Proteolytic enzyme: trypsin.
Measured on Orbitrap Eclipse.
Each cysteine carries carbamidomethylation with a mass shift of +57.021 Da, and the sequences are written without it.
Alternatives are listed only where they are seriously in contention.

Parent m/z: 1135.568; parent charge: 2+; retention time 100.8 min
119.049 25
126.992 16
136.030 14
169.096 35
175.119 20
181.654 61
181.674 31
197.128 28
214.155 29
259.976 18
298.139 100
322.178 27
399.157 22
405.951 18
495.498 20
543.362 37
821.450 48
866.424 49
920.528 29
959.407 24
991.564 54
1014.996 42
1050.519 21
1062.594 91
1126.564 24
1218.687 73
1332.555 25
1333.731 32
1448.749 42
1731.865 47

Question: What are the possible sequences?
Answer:
  QLPAEPADDDGVAAVYDIAIAR | 99%

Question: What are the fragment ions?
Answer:
m/z 175.119: y(1)
m/z 543.362: y(5)
m/z 821.450: y(7)
m/z 920.528: y(8)
m/z 991.564: y(9)
m/z 1062.594: y(10)
m/z 1218.687: y(12)
m/z 1333.731: y(13)
m/z 1448.749: y(14)
m/z 1731.865: y(17)
m/z 866.424: y(17)²⁺
m/z 1014.996: y(20)²⁺
m/z 322.178: b(3)-NH3
m/z 214.155: a(2)
m/z 1126.564: precursor-H2O²⁺
m/z 169.096: internal PA
m/z 298.139: internal PAE

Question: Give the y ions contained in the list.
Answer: y1, y5, y7, y8, y9, y10, y12, y13, y14, y17 and y20.

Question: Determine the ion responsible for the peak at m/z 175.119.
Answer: The m/z 175.119 peak is y(1), meaning the last residue (R), charge 1+.

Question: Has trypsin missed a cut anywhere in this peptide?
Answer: Zero missed sites.

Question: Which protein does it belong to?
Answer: Acid and phagosome regulated protein A AprA (aprA, V5QPR9), residues 45 to 66.